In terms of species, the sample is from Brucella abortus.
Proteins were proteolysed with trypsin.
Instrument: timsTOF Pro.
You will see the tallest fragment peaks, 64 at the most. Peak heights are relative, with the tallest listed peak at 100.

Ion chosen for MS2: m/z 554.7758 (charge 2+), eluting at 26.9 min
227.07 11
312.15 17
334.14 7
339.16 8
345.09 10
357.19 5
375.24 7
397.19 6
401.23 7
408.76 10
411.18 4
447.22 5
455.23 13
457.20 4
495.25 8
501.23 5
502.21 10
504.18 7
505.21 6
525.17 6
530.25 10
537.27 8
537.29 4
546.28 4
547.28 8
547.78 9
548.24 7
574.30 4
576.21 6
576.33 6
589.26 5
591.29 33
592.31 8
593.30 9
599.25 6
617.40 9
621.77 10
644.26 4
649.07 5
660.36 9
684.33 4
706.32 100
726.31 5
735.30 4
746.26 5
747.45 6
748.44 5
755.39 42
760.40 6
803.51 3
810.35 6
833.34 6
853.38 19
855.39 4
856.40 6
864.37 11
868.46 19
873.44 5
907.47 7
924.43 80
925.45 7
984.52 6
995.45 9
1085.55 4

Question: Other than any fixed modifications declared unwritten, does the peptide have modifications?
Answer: Yes, the peptide is modified: carbamidomethylation on C7.

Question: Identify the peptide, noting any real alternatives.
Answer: LAAFDGC(+57.02)NLK
Reliability: confident, 99%

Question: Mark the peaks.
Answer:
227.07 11 ?
312.15 17 ?
334.14 7 internal-AFD
339.16 8 ?
345.09 10 ?
357.19 5 ?
375.24 7 ?
397.19 6 ?
401.23 7 ?
408.76 10 ?
411.18 4 ?
447.22 5 ?
455.23 13 ?
457.20 4 ?
495.25 8 ?
501.23 5 ?
502.21 10 ?
504.18 7 ?
505.21 6 ?
525.17 6 ?
530.25 10 ?
537.27 8 ?
537.29 4 ?
546.28 4 ?
547.28 8 ?
547.78 9 ?
548.24 7 ?
574.30 4 ?
576.21 6 ?
576.33 6 ?
589.26 5 ?
591.29 33 y5
592.31 8 ?
593.30 9 ?
599.25 6 ?
617.40 9 ?
621.77 10 ?
644.26 4 ?
649.07 5 ?
660.36 9 ?
684.33 4 ?
706.32 100 y6
726.31 5 ?
735.30 4 ?
746.26 5 ?
747.45 6 ?
748.44 5 ?
755.39 42 ?
760.40 6 ?
803.51 3 ?
810.35 6 ?
833.34 6 ?
853.38 19 y7
855.39 4 ?
856.40 6 ?
864.37 11 ?
868.46 19 ?
873.44 5 ?
907.47 7 ?
924.43 80 y8
925.45 7 ?
984.52 6 ?
995.45 9 y9
1085.55 4 ?